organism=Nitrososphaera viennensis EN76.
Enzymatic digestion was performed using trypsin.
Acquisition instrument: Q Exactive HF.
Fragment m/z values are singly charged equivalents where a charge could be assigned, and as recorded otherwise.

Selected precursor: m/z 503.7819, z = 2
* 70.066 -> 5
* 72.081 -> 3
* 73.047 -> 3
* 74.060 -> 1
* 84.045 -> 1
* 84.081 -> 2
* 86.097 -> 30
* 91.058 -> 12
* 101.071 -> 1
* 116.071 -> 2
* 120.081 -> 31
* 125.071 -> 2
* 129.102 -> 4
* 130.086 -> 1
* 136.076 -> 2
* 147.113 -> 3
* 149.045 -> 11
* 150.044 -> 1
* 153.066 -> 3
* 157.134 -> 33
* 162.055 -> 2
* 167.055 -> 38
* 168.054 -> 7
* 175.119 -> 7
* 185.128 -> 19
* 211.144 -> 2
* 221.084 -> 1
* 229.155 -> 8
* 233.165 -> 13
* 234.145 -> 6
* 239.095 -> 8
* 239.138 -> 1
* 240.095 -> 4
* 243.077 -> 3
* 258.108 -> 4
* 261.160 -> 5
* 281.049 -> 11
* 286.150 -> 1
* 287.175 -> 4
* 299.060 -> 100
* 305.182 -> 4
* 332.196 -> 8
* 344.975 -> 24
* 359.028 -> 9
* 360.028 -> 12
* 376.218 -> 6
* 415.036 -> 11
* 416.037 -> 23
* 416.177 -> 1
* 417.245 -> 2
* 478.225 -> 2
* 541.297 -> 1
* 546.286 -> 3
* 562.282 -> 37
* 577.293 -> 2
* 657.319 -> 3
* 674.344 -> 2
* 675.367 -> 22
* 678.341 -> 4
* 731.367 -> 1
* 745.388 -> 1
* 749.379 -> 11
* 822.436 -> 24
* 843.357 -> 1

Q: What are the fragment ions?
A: 147.113 [y1], 234.145 [y2], 305.182 [y3], 376.218 [y4], 562.282 [y6], 675.367 [y7], 822.436 [y8], 185.128 [b2], 332.196 [b3], 129.102 [y1-H2O], 130.086 [y1-NH3], 157.134 [a2], 258.108 [internal-GEA], 84.045 [E-H2O immonium], 84.081 [K-NH3 immonium], 86.097 [L/I immonium], 120.081 [F immonium]

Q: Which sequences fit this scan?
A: ALFLGEAASK
Probability: 99%